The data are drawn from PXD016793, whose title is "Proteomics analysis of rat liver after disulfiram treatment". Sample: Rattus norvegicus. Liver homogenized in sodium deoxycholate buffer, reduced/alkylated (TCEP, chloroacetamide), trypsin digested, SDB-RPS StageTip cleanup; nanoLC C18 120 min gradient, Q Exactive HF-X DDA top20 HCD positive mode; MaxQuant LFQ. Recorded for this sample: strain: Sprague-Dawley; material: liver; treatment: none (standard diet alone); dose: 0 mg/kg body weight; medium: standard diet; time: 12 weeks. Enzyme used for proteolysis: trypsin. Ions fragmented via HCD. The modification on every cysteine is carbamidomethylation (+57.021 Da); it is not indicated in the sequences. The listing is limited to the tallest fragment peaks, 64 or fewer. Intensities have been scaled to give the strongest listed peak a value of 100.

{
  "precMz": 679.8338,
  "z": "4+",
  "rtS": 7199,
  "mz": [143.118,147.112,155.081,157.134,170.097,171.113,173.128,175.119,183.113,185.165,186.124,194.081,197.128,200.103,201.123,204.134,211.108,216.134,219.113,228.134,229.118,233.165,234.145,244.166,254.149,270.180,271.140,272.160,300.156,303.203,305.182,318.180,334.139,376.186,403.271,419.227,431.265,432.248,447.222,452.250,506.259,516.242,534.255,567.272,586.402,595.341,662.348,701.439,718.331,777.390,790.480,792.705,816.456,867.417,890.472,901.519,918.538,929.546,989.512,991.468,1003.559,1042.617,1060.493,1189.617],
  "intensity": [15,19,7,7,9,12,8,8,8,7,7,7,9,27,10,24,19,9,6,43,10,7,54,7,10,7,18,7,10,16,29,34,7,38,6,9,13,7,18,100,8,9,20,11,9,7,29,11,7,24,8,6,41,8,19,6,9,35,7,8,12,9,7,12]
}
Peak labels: 147.11 y1 | 186.12 y2-H2O | 204.13 y2 | 211.11 b2-NH3 | 228.13 b2 | 303.20 y3 | 432.25 y4 | 792.71 y21 3+ | 991.47 y17 2+
Plausible peptides:
1) VQISAVHSEEDIDRCVEAFVEVGK - probable, 90%
Mods: only the fixed ones
Chemical formula: C116H186N32O41S
Error: -4.2 ppm
Explained intensity: 15%
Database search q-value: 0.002
Observed mass: 2715.306 Da
Residues the ladder does not order: V1-Q2, S4-H7, S8-V20
Looks chimeric with: GLFIIDDKGILR, 2+, precursor 680.40. Ions: 171.11 b2 | 175.12 y1 | 318.18 b3 | 431.27 b4 | 586.40 y5 | 816.46 y7 | 929.55 y8